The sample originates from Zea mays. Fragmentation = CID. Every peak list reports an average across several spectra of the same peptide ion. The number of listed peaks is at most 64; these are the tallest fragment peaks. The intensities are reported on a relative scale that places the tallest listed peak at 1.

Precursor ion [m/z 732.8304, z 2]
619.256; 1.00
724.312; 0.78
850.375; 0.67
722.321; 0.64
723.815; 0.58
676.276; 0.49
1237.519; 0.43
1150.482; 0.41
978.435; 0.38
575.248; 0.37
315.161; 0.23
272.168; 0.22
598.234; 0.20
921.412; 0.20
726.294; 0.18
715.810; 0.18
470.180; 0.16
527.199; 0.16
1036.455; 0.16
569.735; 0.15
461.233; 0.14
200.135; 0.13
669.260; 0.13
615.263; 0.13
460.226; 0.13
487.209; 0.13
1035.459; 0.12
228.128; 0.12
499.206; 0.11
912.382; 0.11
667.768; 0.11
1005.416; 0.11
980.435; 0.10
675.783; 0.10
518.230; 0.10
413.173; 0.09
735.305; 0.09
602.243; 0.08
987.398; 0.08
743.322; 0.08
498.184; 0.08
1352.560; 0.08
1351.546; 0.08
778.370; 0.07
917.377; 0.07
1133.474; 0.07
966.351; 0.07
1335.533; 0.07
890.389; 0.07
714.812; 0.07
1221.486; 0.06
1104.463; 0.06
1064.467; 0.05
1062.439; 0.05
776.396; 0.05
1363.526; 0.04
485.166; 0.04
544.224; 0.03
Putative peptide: INSN(deam)GGAQFDGMPR, confident, 99%
Modifications: deamidation on N4
Formula: C60H93N19O22S
Fragment ions:
ion	m/z
y12^2	619.256
precursor-NH3^2	724.312
y7	850.375
y6	722.321
precursor-H2O^2	723.815
y13^2	676.276
y12	1237.519
y11	1150.482
y9	978.435
y5	575.248
b3	315.161
y2	272.168
b7-NH3	598.234
y8	921.412
b8-NH3	726.294
b5-NH3	470.180
b6-NH3	527.199
y10 13C	1036.455
a2	200.135
b7	615.263
y4	460.226
b5	487.209
y10	1035.459
b2	228.128
y13-NH3^2	667.768
b10	1005.416
y10^2	518.230
b10-H2O	987.398
b8	743.322
y13 13C	1352.560
y13	1351.546
b9	890.389
b11	1062.439
b6	544.224